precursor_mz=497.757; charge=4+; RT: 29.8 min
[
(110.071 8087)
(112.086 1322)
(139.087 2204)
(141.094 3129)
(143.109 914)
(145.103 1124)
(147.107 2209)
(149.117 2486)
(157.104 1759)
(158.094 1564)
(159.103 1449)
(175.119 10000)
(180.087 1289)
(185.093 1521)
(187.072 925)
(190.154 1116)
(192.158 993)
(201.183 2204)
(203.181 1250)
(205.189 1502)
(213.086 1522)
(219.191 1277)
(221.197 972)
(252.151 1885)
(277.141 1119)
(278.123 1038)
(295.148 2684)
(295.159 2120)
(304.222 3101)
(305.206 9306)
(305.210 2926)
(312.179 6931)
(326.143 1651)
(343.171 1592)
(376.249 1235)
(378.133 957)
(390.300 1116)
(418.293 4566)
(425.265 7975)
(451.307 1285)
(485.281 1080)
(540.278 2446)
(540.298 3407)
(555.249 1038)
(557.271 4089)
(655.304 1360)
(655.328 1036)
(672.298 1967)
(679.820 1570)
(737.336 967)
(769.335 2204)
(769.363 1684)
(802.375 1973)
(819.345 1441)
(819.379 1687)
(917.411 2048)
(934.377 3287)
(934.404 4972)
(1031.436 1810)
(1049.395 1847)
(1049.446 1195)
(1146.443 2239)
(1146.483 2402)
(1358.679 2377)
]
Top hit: (+304.21)-IPDGERVDFDDIHR
Confidence: 0.99
Elemental formula: C79[13C]7H134N25[15N]O28 | Matched intensity: 40% | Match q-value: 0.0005 | Residues whose order the peaks leave open: G4-V7
Explained peaks: 175.119: y1 +R, 312.179: y2 +H, 425.265: y3 +I, 540.298: y4 +D, 655.304: y5 +D, 802.375: y6 +F, 917.411: y7 +D, 679.820: y11++, 737.336: y12++ +D, 418.293: b1 +(+304.21)-I, 158.094: y1-NH3, 295.148: y2-NH3, 390.300: a1, 343.171: internal GER, 555.249: internal PDGER, 110.071: immonium H, 112.086: immonium R-NH3, 305.210: cleaved tag

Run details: The sample derives from Felis catus. Experimental condition: time: 7 days post-infection. Protein digestion was performed with trypsin. Recorded on TripleTOF 5600.